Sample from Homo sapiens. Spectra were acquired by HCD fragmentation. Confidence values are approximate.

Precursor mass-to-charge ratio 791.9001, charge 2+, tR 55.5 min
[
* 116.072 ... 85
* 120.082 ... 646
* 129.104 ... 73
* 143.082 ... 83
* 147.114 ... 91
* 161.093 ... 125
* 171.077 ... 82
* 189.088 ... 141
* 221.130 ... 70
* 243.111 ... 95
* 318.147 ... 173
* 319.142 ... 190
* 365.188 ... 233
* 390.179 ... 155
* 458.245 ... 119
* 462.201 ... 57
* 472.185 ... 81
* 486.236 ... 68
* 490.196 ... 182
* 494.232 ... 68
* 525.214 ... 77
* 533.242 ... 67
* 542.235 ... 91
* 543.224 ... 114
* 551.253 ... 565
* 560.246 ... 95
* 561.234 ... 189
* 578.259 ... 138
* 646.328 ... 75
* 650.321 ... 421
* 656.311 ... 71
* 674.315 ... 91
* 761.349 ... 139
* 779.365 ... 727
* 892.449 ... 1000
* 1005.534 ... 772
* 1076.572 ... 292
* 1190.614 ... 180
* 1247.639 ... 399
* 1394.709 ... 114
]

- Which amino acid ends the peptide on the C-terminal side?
  Lysine, written K.

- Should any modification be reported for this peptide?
  None to report.

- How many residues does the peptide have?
  The peptide has 15 residues.

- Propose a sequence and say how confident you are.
  - STFGNALIEVGESMK - 99%

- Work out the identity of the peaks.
  120.082 imm F | 129.104 y1-H2O | 147.114 y1 | 161.093 a2 | 171.077 b2-H2O | 189.088 b2 | 243.111 internal GNA | 318.147 b3-H2O | 319.142 internal FGN | 365.188 y3 | 390.179 internal FGNA | 490.196 b5-NH3 | 494.232 y4 | 533.242 y5-H2O | 551.253 y5 | 560.246 b6-H2O | 561.234 b6-NH3 | 578.259 b6 | 650.321 y6 | 674.315 b7-NH3 | 761.349 y7-H2O | 779.365 y7 | 892.449 y8 | 1005.534 y9 | 1076.572 y10 | 1190.614 y11 | 1247.639 y12 | 1394.709 y13

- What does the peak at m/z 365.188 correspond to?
  m/z 365.188, ion y3, the last 3 residues (SMK), charge 1+.

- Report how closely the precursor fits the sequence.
  The calculated value is m/z 791.8927, and the resulting error is +9.3 ppm.

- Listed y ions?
  y1, y3, y4, y5, y6, y7, y8, y9, y10, y11, y12 and y13.

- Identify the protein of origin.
  Endophilin-A3 (SH3GL3, Q99963), residues 108 to 122.